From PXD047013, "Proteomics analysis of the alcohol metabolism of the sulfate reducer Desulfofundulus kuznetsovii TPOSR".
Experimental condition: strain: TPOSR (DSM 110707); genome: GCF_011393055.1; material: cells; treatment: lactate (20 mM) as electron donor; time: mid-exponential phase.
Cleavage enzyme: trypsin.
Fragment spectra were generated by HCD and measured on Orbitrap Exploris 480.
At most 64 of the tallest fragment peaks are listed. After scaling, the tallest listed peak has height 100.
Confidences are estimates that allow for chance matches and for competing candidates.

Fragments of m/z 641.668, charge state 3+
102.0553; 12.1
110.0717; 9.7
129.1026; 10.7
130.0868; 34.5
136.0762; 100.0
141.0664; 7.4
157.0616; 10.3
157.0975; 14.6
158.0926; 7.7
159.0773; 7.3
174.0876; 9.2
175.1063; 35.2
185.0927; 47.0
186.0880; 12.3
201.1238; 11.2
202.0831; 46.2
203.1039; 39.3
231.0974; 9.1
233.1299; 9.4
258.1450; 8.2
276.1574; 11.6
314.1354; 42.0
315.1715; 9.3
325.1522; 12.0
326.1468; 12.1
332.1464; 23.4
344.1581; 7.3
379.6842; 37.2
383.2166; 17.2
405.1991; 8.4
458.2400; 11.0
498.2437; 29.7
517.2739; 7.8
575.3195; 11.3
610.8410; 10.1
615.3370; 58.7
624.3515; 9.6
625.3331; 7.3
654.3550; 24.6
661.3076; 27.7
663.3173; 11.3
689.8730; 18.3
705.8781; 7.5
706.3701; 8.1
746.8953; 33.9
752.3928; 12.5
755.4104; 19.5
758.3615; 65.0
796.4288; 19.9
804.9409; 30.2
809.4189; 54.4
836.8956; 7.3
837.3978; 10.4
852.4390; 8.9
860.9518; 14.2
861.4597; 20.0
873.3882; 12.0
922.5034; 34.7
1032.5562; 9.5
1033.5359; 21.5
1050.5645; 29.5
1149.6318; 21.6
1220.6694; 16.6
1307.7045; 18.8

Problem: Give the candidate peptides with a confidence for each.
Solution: TTEVNASAVQIGHPIEEK
Certainty: 0.99

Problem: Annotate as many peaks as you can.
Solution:
ion	m/z
Imm-E	102.0553
Imm-H	110.0717
y1-H2O+	129.1026
y1-NH3+	130.0868
AS-H2O internal	141.0664
NA-CO internal	158.0926
AS internal	159.0773
a2+	175.1063
b2-H2O+	185.0927
NA internal	186.0880
b2+	203.1039
TE internal	231.0974
y2-H2O+	258.1450
y2+	276.1574
b3-H2O+	314.1354
b3+	332.1464
NASA internal	344.1581
y3+	405.1991
y9-NH3++	517.2739
y10++	575.3195
y11++	610.8410
y5+	615.3370
y12++	654.3550
y13++	689.8730
y14++	746.8953
y6+	752.3928
y15++	796.4288
y7+	809.4189
y16-NH3++	852.4390
y16++	860.9518
y16++ 13C	861.4597
y8+	922.5034
y9-H2O+	1032.5562
y9-NH3+	1033.5359
y9+	1050.5645
y10+	1149.6318
y11+	1220.6694
y12+	1307.7045
Further peaks fit a co-eluting peptide: SNLGLTHHM(ox)FGRDHAGVGTYYDPYDAHR/5 at m/z 641.50, with b2+ 202.0831, y3+ 383.2166, y4+ 498.2437, y5+ 661.3076, y6+ 758.3615, y7+ 873.3882